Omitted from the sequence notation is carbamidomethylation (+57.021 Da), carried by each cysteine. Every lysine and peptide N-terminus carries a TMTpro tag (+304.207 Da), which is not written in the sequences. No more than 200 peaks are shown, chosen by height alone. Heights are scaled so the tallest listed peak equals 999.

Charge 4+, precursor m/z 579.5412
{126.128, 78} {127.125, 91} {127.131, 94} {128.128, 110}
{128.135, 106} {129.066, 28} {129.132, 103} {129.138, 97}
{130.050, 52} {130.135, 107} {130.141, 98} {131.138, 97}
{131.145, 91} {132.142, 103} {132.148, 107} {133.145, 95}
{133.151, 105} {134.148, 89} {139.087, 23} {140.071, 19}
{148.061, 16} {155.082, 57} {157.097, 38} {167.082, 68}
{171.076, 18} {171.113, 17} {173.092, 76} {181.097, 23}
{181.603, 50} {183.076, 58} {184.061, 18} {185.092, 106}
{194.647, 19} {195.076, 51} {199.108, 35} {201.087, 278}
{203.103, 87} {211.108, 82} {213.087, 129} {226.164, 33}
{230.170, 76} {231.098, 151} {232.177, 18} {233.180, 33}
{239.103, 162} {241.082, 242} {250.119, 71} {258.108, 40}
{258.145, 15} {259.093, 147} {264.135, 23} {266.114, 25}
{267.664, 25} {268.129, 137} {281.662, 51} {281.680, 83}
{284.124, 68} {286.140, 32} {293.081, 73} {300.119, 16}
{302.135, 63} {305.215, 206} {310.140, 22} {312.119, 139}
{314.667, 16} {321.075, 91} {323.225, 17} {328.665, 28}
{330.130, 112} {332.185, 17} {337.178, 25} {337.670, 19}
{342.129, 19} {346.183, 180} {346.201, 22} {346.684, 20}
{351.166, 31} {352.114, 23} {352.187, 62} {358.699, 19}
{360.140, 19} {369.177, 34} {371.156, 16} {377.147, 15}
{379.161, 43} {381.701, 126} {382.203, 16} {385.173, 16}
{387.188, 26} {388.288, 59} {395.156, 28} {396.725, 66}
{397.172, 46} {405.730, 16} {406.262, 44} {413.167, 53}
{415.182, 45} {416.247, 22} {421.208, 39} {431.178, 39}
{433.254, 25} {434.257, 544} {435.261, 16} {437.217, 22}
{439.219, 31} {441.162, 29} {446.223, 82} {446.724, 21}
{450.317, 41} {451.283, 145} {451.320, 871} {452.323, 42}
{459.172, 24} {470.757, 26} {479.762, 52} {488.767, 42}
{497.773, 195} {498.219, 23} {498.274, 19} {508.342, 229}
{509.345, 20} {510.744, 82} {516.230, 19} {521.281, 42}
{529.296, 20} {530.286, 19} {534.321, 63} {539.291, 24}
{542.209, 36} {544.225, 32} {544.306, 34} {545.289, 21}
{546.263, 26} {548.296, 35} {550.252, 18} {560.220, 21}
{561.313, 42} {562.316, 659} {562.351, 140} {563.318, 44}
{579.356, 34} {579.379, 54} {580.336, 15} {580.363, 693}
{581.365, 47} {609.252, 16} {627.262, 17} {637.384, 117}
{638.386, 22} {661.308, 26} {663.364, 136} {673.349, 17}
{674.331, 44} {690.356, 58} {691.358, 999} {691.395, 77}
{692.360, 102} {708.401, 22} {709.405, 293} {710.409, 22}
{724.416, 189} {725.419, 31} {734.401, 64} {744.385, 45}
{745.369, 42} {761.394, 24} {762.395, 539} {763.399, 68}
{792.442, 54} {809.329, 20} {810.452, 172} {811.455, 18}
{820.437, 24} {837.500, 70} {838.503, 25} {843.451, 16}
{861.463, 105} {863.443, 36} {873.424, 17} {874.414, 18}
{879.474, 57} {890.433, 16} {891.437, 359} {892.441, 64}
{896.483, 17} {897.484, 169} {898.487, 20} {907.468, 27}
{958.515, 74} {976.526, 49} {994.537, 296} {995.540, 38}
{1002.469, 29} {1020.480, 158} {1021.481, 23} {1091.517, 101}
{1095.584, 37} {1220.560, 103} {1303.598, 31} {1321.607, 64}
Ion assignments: y1 at 451.320, y1++ at 226.164, y3 at 709.405, y4 at 810.452, y4++ at 405.730, y5 at 897.484, y6 at 994.537, y6++ at 497.773, y7 at 1095.584, y7++ at 548.296, b1 at 434.257, b2 at 562.316, b3 at 691.358, b4 at 762.395, b5 at 891.437, b6 at 1020.480, b7 at 1091.517, b8 at 1220.560, b9 at 1321.607, y2-H2O at 562.351, y2-H2O++ at 281.680, y3-H2O at 691.395, y3-H2O++ at 346.201, y4-H2O at 792.442, y4-H2O++ at 396.725, y5-H2O at 879.474, y6-H2O at 976.526, y6-H2O++ at 488.767, y7-H2O++ at 539.291, b2-H2O at 544.306, b2-NH3 at 545.289, b3-H2O at 673.349, b3-NH3 at 674.331, b4-H2O at 744.385, b4-NH3 at 745.369, b5-H2O at 873.424, b5-NH3 at 874.414, b6-H2O at 1002.469, b9-H2O at 1303.598, a1 at 406.262, a2 at 534.321, a3 at 663.364, a4 at 734.401, a5 at 863.443, int(PS-CO) at 157.097, int(PS-H2O) at 167.082, int(TP-CO) at 171.113, int(EA-CO) at 173.092, int(TP-H2O) at 181.097, int(EA-H2O) at 183.076, int(PS) at 185.092, int(TP) at 199.108, int(EA) at 201.087, int(ET-CO) at 203.103, int(ET-H2O) at 213.087, int(ET) at 231.098, int(EE-H2O) at 241.082, int(QE) at 258.108, int(EE) at 259.093, int(TPS-H2O) at 268.129, int(AET-H2O) at 284.124, int(TPS) at 286.140, int(AET) at 302.135, int(EAE-H2O) at 312.119, int(EAE) at 330.130, int(TEE-H2O) at 342.129, int(TEE) at 360.140, int(TPST) at 387.188, int(ETPS) at 415.182, int(EAET) at 431.178, int(EAEE) at 459.172, int(PSTEE) at 544.225, intact tag at 305.215, tag reporter at 126.128, tag reporter at 127.125, tag reporter at 127.131, tag reporter at 128.128, tag reporter at 128.135, tag reporter at 129.132, tag reporter at 129.138, tag reporter at 130.135, tag reporter at 130.141, tag reporter at 131.138, tag reporter at 131.145, tag reporter at 132.142, tag reporter at 132.148, tag reporter at 133.145, tag reporter at 133.151, tag reporter at 134.148, b1 isotope at 435.261, y1 isotope at 452.323, y6++ isotope at 498.274, b2 isotope at 563.318, b3 isotope at 692.360, y3 isotope at 710.409, b4 isotope at 763.399, y4 isotope at 811.455, b5 isotope at 892.441, y5 isotope at 898.487, y6 isotope at 995.540, b6 isotope at 1021.481
Proposed sequence: EQEAEEAETPSTEEK
Chance of being right: 99%
Modified residues: only the fixed ones
Formula: C84[13C]14H157N19[15N]4O40
Monoisotopic mass: 2314.1309 Da
Mass error: +2.1 ppm
Share of listed intensity explained: 70%
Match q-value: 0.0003
From protein: m7GpppX diphosphatase (Dcps, Q9DAR7)
Location: 13-27
Species: Mus musculus
Observed mass: 2314.136 Da
Stretches of unproven order: none

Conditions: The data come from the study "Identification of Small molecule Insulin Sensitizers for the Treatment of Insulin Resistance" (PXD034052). The sample was sourced from Mus musculus. Conditions of this sample: multiplex: pooled TMTpro-16plex channels of mixed experimental conditions. The digesting enzyme was trypsin. Run on Orbitrap Eclipse, fragmented with HCD.